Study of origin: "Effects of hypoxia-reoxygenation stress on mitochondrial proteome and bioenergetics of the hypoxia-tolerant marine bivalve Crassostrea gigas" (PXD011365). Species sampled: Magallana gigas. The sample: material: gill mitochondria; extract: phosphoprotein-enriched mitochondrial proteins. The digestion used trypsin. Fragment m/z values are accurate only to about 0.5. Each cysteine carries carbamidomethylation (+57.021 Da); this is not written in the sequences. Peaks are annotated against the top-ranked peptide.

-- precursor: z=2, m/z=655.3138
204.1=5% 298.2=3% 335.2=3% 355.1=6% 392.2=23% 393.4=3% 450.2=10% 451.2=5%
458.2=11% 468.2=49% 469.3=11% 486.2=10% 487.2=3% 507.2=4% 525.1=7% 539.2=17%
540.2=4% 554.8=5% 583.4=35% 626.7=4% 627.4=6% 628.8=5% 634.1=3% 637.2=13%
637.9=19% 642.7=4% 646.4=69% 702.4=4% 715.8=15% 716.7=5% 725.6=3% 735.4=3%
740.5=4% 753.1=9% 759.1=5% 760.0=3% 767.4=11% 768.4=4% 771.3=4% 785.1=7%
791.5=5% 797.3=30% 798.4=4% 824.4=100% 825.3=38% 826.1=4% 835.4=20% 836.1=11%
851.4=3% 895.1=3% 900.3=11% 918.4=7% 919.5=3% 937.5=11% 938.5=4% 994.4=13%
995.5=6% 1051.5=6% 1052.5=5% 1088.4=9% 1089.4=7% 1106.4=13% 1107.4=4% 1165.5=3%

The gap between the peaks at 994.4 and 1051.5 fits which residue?
Gap of 57.1 observed, consistent with residue mass 57.0 for glycine (G).

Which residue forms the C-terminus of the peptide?
Residue: lysine (K).

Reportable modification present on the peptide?
No modification to report.

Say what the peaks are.
- y2, 204.1
- y3, 335.2
- y4, 392.2
- y5, 539.2
- y7, 767.4
- y8, 824.4
- y9, 937.5
- y10, 994.4
- y11, 1051.5
- y12++, 554.8
- y13, 1165.5
- y13++, 583.4
- y14++, 626.7
- b7, 486.2
- b10, 771.3
- b11, 918.4
- b13, 1106.4
- b6-H2O, 355.1
- b7-H2O, 468.2
- b13-H2O, 1088.4
- a7, 458.2
- precursor-H2O++, 646.4
- y4 isotope, 393.4
- b7 isotope, 487.2
- y5 isotope, 540.2
- y7 isotope, 768.4
- y8 isotope, 825.3
- y9 isotope, 938.5
- y10 isotope, 995.5
- y11 isotope, 1052.5
- b13-H2O isotope, 1089.4
- b13 isotope, 1107.4

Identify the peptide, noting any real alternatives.
1) GSGGGGIGDLFGMGK (confident)

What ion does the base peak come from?
The identity of the m/z 824.4 peak is y8: the last 8 residues (GDLFGMGK), charge 1+.